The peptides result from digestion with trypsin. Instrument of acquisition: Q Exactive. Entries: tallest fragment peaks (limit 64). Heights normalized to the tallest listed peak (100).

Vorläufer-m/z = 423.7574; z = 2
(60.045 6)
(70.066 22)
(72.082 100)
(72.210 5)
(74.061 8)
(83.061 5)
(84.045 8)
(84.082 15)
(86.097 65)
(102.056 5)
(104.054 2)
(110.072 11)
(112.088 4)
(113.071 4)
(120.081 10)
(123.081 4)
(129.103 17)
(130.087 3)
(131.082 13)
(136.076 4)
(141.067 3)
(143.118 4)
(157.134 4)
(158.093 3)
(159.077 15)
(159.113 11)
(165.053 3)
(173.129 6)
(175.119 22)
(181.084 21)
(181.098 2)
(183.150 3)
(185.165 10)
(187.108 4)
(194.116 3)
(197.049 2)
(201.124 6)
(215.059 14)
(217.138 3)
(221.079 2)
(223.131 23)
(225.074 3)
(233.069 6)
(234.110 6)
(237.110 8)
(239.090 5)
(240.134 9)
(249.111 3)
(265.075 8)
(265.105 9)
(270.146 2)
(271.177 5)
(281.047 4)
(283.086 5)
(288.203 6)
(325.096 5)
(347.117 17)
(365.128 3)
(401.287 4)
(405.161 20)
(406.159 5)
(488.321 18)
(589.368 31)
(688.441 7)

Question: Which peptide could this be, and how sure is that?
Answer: ASVTSLLR
Estimated confidence: 99%
Also possible: none in contention

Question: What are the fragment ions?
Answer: 60.045 imm S, 72.082 imm V, 74.061 imm T, 86.097 imm L/I, 112.088 imm R-NH3, 131.082 a(2), 141.067 b(2)-H2O, 158.093 y(1)-NH3, 159.077 b(2), 159.113 int SV-CO, 173.129 int VT-CO, 175.119 y(1), 187.108 int SV, 201.124 int VT, 240.134 b(3)-H2O, 271.177 y(2)-NH3, 288.203 y(2), 401.287 y(3), 488.321 y(4), 589.368 y(5), 688.441 y(6)

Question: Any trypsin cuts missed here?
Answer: There are none.

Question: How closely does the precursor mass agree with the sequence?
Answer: +3.8 ppm, based on a calculated m/z of 423.7558.